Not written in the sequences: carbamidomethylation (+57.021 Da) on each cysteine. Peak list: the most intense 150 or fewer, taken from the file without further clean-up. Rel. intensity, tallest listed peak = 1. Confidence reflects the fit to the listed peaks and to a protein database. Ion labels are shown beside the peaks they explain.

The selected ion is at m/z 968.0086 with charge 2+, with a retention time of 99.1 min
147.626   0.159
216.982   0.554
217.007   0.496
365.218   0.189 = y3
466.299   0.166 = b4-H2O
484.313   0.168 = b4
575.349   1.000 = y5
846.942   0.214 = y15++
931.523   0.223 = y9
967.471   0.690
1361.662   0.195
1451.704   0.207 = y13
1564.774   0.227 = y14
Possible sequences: {"ELKLDFEEGEVAPLFAK": "fairly high"}
Modified residues: none
Chemical formula: C90H139N19O28
Monoisotopic mass: 1934.0037 Da
Mass error: -0.5 ppm
Share of listed intensity explained: 53%
Bond coverage: 6 of 16
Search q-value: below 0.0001
Taxon: Streptococcus mutans

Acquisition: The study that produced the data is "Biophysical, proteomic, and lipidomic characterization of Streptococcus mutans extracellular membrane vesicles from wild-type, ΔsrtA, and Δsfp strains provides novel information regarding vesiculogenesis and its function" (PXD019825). organism=Streptococcus mutans serotype C. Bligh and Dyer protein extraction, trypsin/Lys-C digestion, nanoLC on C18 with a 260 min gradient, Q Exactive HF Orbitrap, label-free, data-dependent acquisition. The sample: material: cytoplasmic membrane; medium: Terleckyj defined medium; genotype: sfp deletion. Proteins were proteolysed with trypsin. Recorded on Q Exactive HF.